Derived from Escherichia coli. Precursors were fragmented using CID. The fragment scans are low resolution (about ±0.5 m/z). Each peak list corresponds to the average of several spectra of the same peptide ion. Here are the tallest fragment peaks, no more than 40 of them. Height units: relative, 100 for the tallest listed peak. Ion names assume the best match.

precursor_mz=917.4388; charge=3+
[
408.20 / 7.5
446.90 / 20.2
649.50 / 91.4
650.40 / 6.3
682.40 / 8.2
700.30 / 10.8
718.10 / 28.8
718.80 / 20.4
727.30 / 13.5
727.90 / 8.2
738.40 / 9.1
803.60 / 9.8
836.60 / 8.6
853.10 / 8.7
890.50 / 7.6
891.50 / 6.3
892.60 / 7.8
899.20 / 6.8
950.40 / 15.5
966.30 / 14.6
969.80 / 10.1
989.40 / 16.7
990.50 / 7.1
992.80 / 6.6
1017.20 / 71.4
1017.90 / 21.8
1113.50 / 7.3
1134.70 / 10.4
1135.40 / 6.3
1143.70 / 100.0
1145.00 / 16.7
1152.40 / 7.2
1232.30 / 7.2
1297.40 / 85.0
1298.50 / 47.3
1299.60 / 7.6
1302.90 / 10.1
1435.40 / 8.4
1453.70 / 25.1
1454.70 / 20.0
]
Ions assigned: 408.20 -> y3 +NFK, 950.40 -> y8, 1113.50 -> y9 +Y, 1297.40 -> y11 +PS, 836.60 -> y14²⁺ +M(+15.99)QV, 966.30 -> y16²⁺ +IF, 1017.20 -> y17²⁺ +T, 1143.70 -> y20²⁺ +PGV, 1453.70 -> b13, 727.30 -> b13²⁺, 1302.90 -> b23²⁺, 1134.70 -> y20-H2O²⁺, 700.30 -> b7-H2O, 649.50 -> y5 or y11²⁺, 718.10 -> b7 or b13-H2O²⁺, 1298.50 -> y11 iso1, 1454.70 -> b13 iso1
Interpretation: DFTTPGVTIFM(+15.99)QVPSYGDELQNFK
Conf.: 90%
Competing matches: none found
PTMs: oxidation on M11; Explained intensity: 71%; Residues whose order the peaks leave open: D1-T4, P5-V7, I9-F10, M11-V13, P14-S15, G17-Q21, N22-F23